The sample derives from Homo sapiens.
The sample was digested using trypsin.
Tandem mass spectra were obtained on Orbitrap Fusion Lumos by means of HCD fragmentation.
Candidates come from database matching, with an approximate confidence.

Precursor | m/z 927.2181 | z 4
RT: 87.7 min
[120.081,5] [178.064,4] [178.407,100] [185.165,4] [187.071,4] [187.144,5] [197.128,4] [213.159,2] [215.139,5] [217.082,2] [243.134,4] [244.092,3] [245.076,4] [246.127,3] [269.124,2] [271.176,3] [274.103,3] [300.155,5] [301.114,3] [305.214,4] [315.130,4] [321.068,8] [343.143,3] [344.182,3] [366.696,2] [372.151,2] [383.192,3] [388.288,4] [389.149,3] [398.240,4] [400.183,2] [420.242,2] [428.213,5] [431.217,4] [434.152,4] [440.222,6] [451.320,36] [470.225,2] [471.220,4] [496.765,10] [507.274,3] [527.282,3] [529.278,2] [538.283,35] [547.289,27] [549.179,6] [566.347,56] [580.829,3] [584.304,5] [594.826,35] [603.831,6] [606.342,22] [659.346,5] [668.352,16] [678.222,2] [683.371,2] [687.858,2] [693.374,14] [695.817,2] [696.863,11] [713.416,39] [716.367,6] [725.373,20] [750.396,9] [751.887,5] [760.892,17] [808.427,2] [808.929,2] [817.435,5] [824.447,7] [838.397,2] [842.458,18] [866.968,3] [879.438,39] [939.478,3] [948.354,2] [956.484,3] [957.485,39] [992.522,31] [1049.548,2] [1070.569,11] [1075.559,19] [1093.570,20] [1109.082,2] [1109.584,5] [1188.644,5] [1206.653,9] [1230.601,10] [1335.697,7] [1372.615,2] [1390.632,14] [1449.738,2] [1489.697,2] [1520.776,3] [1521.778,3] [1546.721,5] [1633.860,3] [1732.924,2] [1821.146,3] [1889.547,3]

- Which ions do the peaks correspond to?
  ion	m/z
y(1) +K(+304.21)	451.320
y(2) +D	566.347
y(3) +F	713.416
y(4) +E	842.458
y(5) +D	957.485
y(6) +I	1070.569
y(7) +C(+57.02)	1230.601
y(8) +C(+57.02)	1390.632
y(8)++	695.817
y(9) +V	1489.697
y(10) +G	1546.721
b(1) +(+304.21)-D	420.242
b(2) +S	507.274
b(3) +V	606.342
b(4) +S	693.374
b(5) +G	750.396
b(6) +E	879.438
b(7) +L	992.522
b(8) +T	1093.570
b(9) +L	1206.653
b(10) +E	1335.697
b(12) +GG	1449.738
b(13) +A	1520.776
b(14) +L	1633.860
b(15) +V	1732.924
y(4)-H2O	824.447
y(5)-H2O	939.478
y(8)-H2O	1372.615
b(8)-H2O	1075.559
b(9)-H2O	1188.644
int(LV-CO)	185.165
int(GE)	187.071
int(LT-CO)	187.144
int(LT-H2O)	197.128
int(LV)	213.159
int(LT)	215.139
int(DE-CO)	217.082
int(EL)	243.134
int(DQ)	244.092
int(DE)	245.076
int(SGE)	274.103
int(GEL)	300.155
int(DQG)	301.114
int(ADQ)	315.130
int(C(+57.02)C(+57.02))	321.068
int(ELT)	344.182
int(ADQG)	372.151
int(C(+57.02)ID)	389.149
int(DQGV)	400.183
int(LADQ)	428.213
int(C(+57.02)C(+57.02)I)	434.152
int(C(+57.02)C(+57.02)ID)	549.179
Imm-F	120.081
cleaved tag	305.214
b(13) iso1	1521.778

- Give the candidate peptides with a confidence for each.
  * (+304.21)-DSVSGELTLEGGALVLADQGVC(+57.02)C(+57.02)IDEFDK(+304.21) | 99%

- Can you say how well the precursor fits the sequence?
  Referenced to the computed m/z of 927.2175, the error is +0.6 ppm.

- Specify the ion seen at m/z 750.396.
  Peak m/z 750.396 -> b(5): the first 5 residues (DSVSG), charge 1+.